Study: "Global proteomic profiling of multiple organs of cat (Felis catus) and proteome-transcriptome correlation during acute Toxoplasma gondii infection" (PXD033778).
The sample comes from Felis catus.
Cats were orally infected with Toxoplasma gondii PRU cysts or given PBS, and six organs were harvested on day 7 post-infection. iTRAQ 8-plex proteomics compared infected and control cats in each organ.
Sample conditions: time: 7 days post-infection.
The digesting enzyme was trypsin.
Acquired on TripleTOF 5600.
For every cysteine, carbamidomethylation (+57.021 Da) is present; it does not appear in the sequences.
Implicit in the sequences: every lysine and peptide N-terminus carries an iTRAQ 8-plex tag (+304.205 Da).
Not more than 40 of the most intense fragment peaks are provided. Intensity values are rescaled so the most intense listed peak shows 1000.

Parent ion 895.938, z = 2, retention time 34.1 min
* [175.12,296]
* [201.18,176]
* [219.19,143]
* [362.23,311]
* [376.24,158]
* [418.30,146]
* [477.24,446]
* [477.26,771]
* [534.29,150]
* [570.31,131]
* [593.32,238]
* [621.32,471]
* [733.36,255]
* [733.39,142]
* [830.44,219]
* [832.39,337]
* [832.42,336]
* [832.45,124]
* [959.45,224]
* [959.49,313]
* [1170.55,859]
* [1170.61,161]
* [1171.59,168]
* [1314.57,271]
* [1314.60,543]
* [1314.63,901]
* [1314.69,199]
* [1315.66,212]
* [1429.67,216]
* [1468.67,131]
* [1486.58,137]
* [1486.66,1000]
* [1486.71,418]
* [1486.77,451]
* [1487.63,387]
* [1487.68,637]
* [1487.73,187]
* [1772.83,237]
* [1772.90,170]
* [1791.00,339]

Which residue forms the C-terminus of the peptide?
R (arginine).

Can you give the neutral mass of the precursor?
1789.861 Da, obtained as 2 × (m/z − 1.00728).

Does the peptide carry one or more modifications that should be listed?
No, none to report.

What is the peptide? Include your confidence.
GDGSPNPEYTFFR
Confidence in the match: 99%
Alternatives: nothing close

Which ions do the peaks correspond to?
y9 = 1170.55, b2 = 477.26, y11 = 1314.60, b4 = 621.32, b6 = 832.42, b1 = 362.23, y1 = 175.12, y5 = 733.36, a4 = 593.32, y7 = 959.45, b3 = 534.29, y4 = 570.31

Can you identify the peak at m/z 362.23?
The annotation at m/z 362.23 is b1, which stands for the first residue (G), charge 1+.

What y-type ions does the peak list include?
y1, y4, y5, y7, y9 and y11.

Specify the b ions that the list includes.
b1, b2, b3, b4 and b6.